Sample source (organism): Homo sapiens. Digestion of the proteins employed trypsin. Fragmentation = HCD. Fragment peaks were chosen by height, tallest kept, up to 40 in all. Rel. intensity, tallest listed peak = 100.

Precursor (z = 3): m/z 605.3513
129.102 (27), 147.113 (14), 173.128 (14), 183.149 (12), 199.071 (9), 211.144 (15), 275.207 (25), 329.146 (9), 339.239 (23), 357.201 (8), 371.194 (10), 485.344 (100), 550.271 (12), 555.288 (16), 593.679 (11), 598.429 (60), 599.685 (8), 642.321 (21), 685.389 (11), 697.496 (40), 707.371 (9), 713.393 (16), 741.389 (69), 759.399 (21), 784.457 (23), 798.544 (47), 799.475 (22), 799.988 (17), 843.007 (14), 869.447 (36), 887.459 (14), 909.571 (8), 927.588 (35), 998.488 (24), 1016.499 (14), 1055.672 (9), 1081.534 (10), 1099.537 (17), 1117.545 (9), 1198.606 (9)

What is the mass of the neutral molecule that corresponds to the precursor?
In daltons, 1813.032, from (m/z − 1.00728) × 3.

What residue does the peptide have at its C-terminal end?
Lysine, i.e. K.

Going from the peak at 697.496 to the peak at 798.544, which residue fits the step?
Peak-to-peak difference 101.048; matches threonine (T), residue mass 101.048.

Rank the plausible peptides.
1) ESSIRSVQETVLPIKK (prob. 99%)

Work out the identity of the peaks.
129.10 y1-H2O; 147.11 y1; 183.15 internal LP-CO; 199.07 b2-H2O; 211.14 internal LP; 275.21 y2; 339.24 internal PIK; 371.19 b7-H2O^2; 485.34 y4; 550.27 b10-H2O^2; 555.29 b5-H2O; 598.43 y5; 642.32 b6-H2O; 697.50 y6; 741.39 b7-H2O; 759.40 b7; 798.54 y7; 843.01 y15^2; 869.45 b8-H2O; 887.46 b8; 909.57 y8-H2O; 927.59 y8; 998.49 b9-H2O; 1016.50 b9; 1099.54 b10-H2O; 1117.55 b10; 1198.61 b11-H2O

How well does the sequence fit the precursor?
A theoretical m/z of 605.3509 puts the error at +0.6 ppm.

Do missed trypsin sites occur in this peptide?
2, C-terminal to R5 and K15.

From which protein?
Methyl-CpG-binding protein 2 (MECP2, P51608), residues 290 to 305.